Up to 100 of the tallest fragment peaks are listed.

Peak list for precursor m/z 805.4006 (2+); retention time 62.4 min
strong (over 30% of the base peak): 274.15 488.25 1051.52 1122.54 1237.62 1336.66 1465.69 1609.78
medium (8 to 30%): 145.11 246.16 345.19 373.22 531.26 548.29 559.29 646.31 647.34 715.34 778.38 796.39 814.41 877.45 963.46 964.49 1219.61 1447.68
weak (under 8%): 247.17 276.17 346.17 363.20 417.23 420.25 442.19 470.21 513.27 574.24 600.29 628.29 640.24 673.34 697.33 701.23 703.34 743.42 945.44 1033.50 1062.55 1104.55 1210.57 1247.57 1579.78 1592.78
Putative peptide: [iTRAQ4plex]-EVDASSVMVNASTR
How sure: very high
Modifications: an iTRAQ 4-plex tag on the N-terminus | Precursor error: -2.0 ppm | Matched intensity: 59% | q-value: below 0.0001 | Protein match: Gamma-glutamyl phosphate reductase (proA, A0A2W1KJN2) | Location: 359-372 | Species: Acidithiobacillus ferrooxidans | Measured neutral mass: 1608.787 Da | Order taken from the database: N10-A11, T13-R14
Annotation: 276.17 = y2, 363.20 = y3, 548.29 = y5, 647.34 = y6, 778.38 = y7, 877.45 = y8, 964.49 = y9, 1051.52 = y10, 1122.54 = y11, 1336.66 = y13, 274.15 = b1, 373.22 = b2, 488.25 = b3, 559.29 = b4, 646.31 = b5, 963.46 = b8, 345.19 = y3-H2O, 346.17 = y3-NH3, 531.26 = y5-NH3, 1033.50 = y10-H2O, 1104.55 = y11-H2O, 715.34 = b6-H2O, 814.41 = b7-H2O, 945.44 = b8-H2O, 246.16 = a1, 796.39 = p-H2O++, 145.11 = intact tag

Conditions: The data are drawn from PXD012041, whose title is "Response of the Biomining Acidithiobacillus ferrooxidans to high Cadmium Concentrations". Origin (species): Acidithiobacillus ferrooxidans ATCC 53993. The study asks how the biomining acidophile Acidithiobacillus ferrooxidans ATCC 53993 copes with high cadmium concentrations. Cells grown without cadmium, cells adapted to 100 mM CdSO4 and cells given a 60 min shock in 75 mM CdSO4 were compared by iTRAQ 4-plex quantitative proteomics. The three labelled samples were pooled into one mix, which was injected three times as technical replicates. Proteolytic enzyme: trypsin. Measurements were performed with TripleTOF 5600 as the instrument.